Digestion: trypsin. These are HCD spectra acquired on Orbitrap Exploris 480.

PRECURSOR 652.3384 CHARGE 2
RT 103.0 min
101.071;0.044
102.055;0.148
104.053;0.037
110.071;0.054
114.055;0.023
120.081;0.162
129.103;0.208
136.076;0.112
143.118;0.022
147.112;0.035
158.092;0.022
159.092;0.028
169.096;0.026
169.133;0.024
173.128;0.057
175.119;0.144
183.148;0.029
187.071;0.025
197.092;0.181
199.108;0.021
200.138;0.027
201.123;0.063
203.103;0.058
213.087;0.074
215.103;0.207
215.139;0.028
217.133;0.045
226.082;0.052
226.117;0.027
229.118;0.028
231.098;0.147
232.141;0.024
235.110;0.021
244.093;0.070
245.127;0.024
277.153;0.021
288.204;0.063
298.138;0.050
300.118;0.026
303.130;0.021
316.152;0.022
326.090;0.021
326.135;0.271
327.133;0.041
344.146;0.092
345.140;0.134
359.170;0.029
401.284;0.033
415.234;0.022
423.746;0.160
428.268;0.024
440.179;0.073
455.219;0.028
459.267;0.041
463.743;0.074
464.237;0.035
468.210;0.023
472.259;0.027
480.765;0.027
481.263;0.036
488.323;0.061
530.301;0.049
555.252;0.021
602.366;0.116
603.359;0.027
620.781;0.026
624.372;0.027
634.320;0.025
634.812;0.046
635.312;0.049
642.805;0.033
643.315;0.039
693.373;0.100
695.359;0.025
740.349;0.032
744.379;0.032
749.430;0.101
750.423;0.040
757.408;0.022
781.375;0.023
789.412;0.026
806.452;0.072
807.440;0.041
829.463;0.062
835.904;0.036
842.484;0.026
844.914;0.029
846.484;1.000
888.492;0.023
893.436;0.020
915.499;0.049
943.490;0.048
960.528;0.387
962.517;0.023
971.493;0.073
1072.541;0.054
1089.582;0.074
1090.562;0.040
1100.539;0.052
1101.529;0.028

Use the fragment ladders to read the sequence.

Precursor m/z 652.3384 at 2+ works out to 1302.662 Da neutral mass.

y series, C-terminal end first, starting from the mass of water plus a proton (19.018):
y1 175.119: +156.101 = R
y2 288.204: +113.085 = L/I
y3 401.284: +113.080 = L/I
y4 488.323: +87.039 = S
y5 602.366: +114.043 = N
y6 749.430: +147.064 = F
y7 846.484: +97.054 = P
y8 960.528: +114.044 = N
y9 1089.582: +129.054 = E
Whole peptide (MH+) minus the last y ion: 214.09 = maybe D + V; order not shown

Starting from a proton (1.007), the b series reads from the N-terminus:
b1 114.055: +113.048 = A with the terminal +42.01
b2 215.103: +101.048 = T
b3 344.146: +129.043 = E

The matched peptide is (ac)-ATENPFNSILR, calculated mass 1302.657 Da. The masses do not tell L from I, so that choice is not read from the ladders.

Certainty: very strong, 99%
Fragment annotation: immonium E = 102.055 | b1 = 114.055 | immonium F = 120.081 | y1-NH3 = 158.092 | int(SI-CO) = 173.128 | y1 = 175.119 | b2-H2O = 197.092 | int(SI) = 201.123 | int(TE-CO) = 203.103 | int(TE-H2O) = 213.087 | b2 = 215.103 | int(PF-CO) = 217.133 | int(EN-H2O) = 226.082 | int(TE) = 231.098 | int(EN) = 244.093 | int(PF) = 245.127 | y2 = 288.204 | a3 = 316.152 | b3-H2O = 326.135 | int(TEN-H2O) = 327.133 | b3 = 344.146 | int(TEN) = 345.140 | int(NPF) = 359.170 | y3 = 401.284 | y7-NH3²⁺ = 415.234 | y7²⁺ = 423.746 | b4-H2O = 440.179 | y8-NH3²⁺ = 472.259 | y8²⁺ = 480.765 | y4 = 488.323 | y5 = 602.366 | y6 = 749.430 | y7-NH3 = 829.463 | y7 = 846.484 | y8-NH3 = 943.490 | y8 = 960.528 | y9-NH3 = 1072.541 | y9 = 1089.582